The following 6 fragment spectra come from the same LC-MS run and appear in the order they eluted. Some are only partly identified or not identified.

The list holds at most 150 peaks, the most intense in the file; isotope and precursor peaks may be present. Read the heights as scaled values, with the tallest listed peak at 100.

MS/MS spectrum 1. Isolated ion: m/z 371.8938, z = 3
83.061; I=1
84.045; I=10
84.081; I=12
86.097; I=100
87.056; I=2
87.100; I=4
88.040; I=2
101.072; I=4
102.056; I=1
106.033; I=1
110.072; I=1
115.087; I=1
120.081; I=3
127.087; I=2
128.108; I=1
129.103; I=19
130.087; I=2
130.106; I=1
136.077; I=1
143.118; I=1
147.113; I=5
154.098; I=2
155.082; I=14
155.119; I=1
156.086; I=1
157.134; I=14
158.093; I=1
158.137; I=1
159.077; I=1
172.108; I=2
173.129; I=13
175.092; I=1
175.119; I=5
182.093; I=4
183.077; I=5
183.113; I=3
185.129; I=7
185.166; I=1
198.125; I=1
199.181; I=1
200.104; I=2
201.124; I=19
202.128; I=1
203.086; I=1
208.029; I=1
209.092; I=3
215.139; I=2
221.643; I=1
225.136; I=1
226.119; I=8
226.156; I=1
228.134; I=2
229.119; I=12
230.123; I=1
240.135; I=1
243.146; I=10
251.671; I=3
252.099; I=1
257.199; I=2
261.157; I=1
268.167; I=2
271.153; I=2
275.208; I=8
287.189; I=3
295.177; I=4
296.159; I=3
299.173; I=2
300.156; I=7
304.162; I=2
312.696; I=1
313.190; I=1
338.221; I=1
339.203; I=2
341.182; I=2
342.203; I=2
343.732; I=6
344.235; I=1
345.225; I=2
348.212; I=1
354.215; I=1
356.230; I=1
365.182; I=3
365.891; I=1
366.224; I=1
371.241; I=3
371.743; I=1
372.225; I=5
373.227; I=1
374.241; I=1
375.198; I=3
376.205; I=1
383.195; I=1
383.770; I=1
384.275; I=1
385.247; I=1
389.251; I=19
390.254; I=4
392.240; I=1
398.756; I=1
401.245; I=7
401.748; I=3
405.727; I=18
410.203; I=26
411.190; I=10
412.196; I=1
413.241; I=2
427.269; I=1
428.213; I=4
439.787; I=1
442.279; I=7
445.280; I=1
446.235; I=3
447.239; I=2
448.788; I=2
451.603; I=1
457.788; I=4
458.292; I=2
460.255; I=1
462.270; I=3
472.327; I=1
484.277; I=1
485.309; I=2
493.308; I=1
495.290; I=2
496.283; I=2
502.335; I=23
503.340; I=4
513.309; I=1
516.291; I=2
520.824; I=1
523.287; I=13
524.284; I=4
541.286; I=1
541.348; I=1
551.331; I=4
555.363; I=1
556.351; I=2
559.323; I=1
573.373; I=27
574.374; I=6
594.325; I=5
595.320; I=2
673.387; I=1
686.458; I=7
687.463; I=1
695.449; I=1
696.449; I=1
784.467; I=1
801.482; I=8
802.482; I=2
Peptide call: none found

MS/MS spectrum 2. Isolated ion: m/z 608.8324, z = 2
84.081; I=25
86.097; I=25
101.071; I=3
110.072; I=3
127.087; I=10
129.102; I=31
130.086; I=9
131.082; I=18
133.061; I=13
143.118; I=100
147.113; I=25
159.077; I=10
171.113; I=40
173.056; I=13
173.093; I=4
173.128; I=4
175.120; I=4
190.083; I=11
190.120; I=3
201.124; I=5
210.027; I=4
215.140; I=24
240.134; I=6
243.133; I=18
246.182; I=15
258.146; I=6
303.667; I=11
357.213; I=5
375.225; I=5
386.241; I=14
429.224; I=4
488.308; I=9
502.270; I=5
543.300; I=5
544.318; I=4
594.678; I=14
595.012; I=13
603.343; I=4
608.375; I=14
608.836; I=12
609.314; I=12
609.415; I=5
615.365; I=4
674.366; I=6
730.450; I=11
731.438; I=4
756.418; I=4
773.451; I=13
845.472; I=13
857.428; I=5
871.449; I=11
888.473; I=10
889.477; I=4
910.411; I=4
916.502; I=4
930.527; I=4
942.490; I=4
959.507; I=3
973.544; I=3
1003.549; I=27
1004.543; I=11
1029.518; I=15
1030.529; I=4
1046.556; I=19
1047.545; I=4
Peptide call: AVSADNK(carb)LEVK [very likely, 90%]
Intensity explained: 61%
Peak annotations:
- a2, 143.118
- b2, 171.113
- y1-H2O, 129.102
- Imm-L/I, 86.097
- y1, 147.113
- Imm-K-NH3, 84.081
- internal LE-CO, 215.140
- y9, 1046.556
- internal SA-CO, 131.082
- internal LE, 243.133
- y9-NH3, 1029.518
- y2, 246.182
- y6, 773.451
- y7-NH3, 871.449
- internal SA, 159.077
- y7, 888.473
- y4, 488.308
- y1-NH3, 130.086
- b3, 258.146
- b3-H2O, 240.134
- y3-H2O, 357.213
- y3, 375.225
- y7 M+1, 889.477
- y6-NH3, 756.418
- y9-NH3 M+1, 1030.529
- y8-NH3, 942.490
- y8, 959.507

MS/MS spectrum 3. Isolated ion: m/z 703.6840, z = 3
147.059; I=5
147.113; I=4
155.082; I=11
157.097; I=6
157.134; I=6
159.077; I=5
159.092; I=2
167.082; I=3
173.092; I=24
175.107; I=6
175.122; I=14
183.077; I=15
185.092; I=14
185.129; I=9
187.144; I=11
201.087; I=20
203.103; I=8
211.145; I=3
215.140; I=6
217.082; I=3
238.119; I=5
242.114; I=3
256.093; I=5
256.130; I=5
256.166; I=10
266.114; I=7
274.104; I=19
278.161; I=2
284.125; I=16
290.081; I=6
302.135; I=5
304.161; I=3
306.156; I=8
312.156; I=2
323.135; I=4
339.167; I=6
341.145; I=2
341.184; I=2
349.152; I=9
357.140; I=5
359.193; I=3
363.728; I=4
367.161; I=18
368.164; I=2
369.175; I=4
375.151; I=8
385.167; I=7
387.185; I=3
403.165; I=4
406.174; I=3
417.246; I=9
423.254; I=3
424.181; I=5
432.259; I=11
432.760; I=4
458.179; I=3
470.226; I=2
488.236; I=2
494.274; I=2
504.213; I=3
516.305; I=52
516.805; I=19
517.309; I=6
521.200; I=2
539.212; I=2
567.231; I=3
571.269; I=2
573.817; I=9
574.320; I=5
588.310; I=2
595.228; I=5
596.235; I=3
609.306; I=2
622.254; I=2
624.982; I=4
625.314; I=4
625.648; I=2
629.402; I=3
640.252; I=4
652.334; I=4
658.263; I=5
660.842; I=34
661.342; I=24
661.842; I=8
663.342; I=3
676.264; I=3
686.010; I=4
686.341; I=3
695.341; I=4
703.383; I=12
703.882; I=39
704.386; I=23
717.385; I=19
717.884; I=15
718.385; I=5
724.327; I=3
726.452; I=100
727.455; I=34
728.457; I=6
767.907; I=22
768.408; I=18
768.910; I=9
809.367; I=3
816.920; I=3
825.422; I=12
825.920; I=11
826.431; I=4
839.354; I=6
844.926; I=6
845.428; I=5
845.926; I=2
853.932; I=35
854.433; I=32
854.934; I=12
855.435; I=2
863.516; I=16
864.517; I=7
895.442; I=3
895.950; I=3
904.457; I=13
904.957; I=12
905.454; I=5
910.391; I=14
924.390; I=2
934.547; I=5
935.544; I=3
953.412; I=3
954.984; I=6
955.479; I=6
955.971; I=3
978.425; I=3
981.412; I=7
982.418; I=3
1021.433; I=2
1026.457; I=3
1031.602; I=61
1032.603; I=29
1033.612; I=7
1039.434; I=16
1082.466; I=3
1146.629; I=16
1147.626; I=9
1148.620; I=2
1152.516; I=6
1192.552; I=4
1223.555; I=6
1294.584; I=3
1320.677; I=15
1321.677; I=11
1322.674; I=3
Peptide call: EATTGDTLC(pam)DPAHPIVLER [very likely, 90%]
Intensity explained: 66%
Peak annotations:
- y6, 726.452
- y9, 1031.602
- y15 2+, 853.932
- y6 M+1, 727.455
- y11 2+, 660.842
- y15 2+ M+1, 854.433
- y9 M+1, 1032.603
- a2, 173.092
- y11 2+ M+1, 661.342
- y13 2+, 767.907
- b2, 201.087
- y12 2+, 717.385
- internal TGD, 274.104
- y13 2+ M+1, 768.408
- y7, 863.516
- y10, 1146.629
- b3-H2O, 284.125
- y11, 1320.677
- y12 2+ M+1, 717.884
- b2-H2O, 183.077
- y1, 175.122
- internal TT-H2O, 185.092
- y16 2+, 904.457
- y14 2+, 825.422
- y16 2+ M+1, 904.957
- y15 2+ M+2, 854.934
- y7 2+, 432.259
- y14 2+ M+1, 825.920
- internal TL-CO, 187.144
- y11 M+1, 1321.677
- y3, 417.246
- y10 2+, 573.817
- y10 M+1, 1147.626
- y13 2+ M+2, 768.910
- internal PAH, 306.156
- internal TT, 203.103
- internal TTGD, 375.151
- y11 2+ M+2, 661.842
- y7 M+1, 864.517
- y9 M+2, 1033.612
- internal TT-CO, 175.107
- internal C(pam)D, 290.081
- y17 2+ M+1, 955.479
- y17 2+, 954.984
- y15-H2O 2+, 844.926
- internal TL, 215.140
- y6 M+2, 728.457
- y12 2+ M+2, 718.385
- b3, 302.135
- y16 2+ M+2, 905.454
- y15-H2O 2+ M+1, 845.428
- internal TG, 159.077
- b7-H2O, 658.263
- y10 2+ M+1, 574.320
- y8, 934.547
- internal TGD-H2O, 256.093
- y6 2+, 363.728
- y7 2+ M+1, 432.760
- y11-NH3 2+, 652.334
- internal LC(pam)D, 403.165
- y2, 304.161
- internal GDTL, 387.185
- y5, 629.402
- y16-H2O 2+, 895.442
- internal DTLC(pam), 504.213
- y11 M+2, 1322.674
- y16-H2O 2+ M+1, 895.950
- internal PI, 211.145
- internal DT, 217.082
- y8 M+1, 935.544
- y7-H2O 2+, 423.254
- y15 2+ M+3, 855.435
- y10 M+2, 1148.620
- y15-H2O 2+ M+2, 845.926

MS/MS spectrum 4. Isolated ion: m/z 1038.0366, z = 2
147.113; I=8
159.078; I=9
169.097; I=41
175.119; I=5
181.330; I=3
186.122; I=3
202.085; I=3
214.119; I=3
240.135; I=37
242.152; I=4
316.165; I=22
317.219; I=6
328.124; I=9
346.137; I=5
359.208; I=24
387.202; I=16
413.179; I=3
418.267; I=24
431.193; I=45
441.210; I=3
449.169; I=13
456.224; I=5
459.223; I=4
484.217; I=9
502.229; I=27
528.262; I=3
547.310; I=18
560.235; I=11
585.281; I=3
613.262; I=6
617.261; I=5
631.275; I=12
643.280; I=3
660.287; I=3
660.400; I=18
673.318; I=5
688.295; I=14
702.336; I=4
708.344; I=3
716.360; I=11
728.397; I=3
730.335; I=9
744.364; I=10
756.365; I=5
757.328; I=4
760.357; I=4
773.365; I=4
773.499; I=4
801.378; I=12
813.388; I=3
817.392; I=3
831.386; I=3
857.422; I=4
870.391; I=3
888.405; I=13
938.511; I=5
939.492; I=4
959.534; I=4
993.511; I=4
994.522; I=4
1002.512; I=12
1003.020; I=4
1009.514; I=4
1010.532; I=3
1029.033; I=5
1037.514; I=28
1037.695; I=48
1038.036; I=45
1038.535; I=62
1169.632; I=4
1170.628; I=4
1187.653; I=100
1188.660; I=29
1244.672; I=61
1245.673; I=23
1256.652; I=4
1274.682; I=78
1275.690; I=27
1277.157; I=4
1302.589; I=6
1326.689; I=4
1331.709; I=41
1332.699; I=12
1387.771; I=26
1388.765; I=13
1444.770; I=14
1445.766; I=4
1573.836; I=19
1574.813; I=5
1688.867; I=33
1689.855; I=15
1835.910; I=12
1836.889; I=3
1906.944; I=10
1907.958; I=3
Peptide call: APAFDE(cam)LSPSTELLETGIK [likely, 65%]
Peak annotations:
- y11, 1187.653
- y12, 1274.682
- prec 2+ M+1, 1038.535
- prec 2+, 1038.036
- internal PAFD, 431.193
- b2, 169.097
- b3, 240.135
- y15, 1688.867
- y11 M+1, 1188.660
- b5, 502.229
- y12 M+1, 1275.690
- y13, 1387.771
- y4, 418.267
- a4, 359.208
- internal PAF, 316.165
- y14, 1573.836
- y5, 547.310
- y6, 660.400
- b4, 387.202
- b6, 688.295
- y13 M+1, 1388.765
- internal FDE(cam), 449.169
- b8, 888.405
- y18 2+, 1002.512
- b7, 801.378
- internal TG, 159.078
- b5-H2O, 484.217
- y1, 147.113
- y3, 317.219
- b12, 1302.589
- prec-H2O 2+, 1029.033
- internal PAFDE(cam), 617.261
- y11-NH3, 1170.628
- y18 2+ M+1, 1003.020
- y11-H2O, 1169.632
- y18-H2O 2+, 993.511

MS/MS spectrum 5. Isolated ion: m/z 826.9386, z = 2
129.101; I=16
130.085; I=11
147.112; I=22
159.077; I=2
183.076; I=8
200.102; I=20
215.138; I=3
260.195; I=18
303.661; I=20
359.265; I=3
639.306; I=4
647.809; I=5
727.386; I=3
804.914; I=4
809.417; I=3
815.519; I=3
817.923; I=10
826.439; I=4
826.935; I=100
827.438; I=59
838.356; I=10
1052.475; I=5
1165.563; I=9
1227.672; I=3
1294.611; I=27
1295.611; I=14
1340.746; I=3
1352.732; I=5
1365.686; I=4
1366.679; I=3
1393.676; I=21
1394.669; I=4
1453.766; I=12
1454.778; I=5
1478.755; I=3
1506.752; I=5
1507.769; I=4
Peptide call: AQTGETLDTLLEVIK, carrying a sodium ion in place of a proton (+21.982 Da) at an undetermined site [very likely, 90%]
Source protein: Bacterial DNA-binding family protein (hupB, A0A081V8L5)
Peak annotations:
- prec 2+, 826.935
- prec 2+ M+1, 827.438
- b12, 1294.611
- y1, 147.112
- b13, 1393.676
- b2, 200.102
- y2, 260.195
- y1-H2O, 129.101
- b12 M+1, 1295.611
- y13, 1453.766
- y1-NH3, 130.085
- b8, 838.356
- prec-H2O 2+, 817.923
- b11, 1165.563
- b2-NH3, 183.076
- b10, 1052.475
- b14, 1506.752
- y12, 1352.732
- y13 M+1, 1454.778
- b13 M+1, 1394.669
- a13, 1365.686
- a14, 1478.755
- internal TL, 215.138
- a13 M+1, 1366.679
- y3, 359.265
- y7, 815.519
- y13 2+, 727.386
- internal TG, 159.077

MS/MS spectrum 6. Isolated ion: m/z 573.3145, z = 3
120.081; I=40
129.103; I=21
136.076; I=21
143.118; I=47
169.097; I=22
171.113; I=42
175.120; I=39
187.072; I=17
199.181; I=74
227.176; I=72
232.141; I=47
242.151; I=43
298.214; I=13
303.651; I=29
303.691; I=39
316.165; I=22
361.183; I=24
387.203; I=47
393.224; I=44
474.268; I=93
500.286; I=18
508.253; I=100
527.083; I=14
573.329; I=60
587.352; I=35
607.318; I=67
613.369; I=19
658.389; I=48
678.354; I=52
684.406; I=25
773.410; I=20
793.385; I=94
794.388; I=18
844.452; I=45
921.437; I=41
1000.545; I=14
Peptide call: AVALYAEGVADAILEGR [very likely, 85%]
Intensity explained: 37%
Peak annotations:
- y4, 474.268
- y6, 658.389
- y2, 232.141
- a2, 143.118
- y8, 844.452
- b3, 242.151
- b2, 171.113
- y1, 175.120
- y5, 587.352
- y3, 361.183
- Imm-Y, 136.076
- y7, 773.410
- b5-H2O, 500.286
- y10, 1000.545
- internal AIL, 298.214

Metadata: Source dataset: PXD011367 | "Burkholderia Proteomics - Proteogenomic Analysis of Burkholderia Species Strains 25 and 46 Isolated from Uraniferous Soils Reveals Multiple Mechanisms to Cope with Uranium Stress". The origin of the sample is Burkholderia sp. H5.7(2011). Conditions of this sample: strain: SRS-46; genome: SAMN08567954; material: cells; treatment: untreated (no uranium); dose: 0 µM uranium; time: 1 day; medium: 4 M medium with 0.04% yeast extract. Cleavage enzyme: trypsin. Acquisition instrument: Q Exactive.